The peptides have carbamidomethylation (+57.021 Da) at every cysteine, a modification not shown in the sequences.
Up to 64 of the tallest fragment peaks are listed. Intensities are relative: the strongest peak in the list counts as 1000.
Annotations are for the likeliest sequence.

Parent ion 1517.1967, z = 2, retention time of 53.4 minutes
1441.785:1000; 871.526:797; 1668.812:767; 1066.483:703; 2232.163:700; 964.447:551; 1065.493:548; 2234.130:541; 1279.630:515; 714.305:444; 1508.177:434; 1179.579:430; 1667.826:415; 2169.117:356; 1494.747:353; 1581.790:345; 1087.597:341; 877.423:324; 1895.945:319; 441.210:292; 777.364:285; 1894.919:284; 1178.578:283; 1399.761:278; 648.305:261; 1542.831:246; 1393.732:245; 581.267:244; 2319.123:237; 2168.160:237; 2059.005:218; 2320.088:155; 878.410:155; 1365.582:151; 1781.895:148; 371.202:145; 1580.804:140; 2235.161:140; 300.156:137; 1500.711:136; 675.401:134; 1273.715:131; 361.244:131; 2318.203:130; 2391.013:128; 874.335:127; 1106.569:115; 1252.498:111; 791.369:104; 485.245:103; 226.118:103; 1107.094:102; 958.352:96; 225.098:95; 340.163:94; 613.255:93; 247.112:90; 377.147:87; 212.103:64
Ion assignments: nothing assigned
Leading candidate: unassigned
Neutral mass: 3032.379 Da

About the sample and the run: Sample: Homo sapiens. The sample: strain: THP-1; material: nuclear lysate; treatment: anti-QKI5 immunoprecipitation. Peptides were produced with trypsin as the protease. Acquired on Q Exactive with HCD.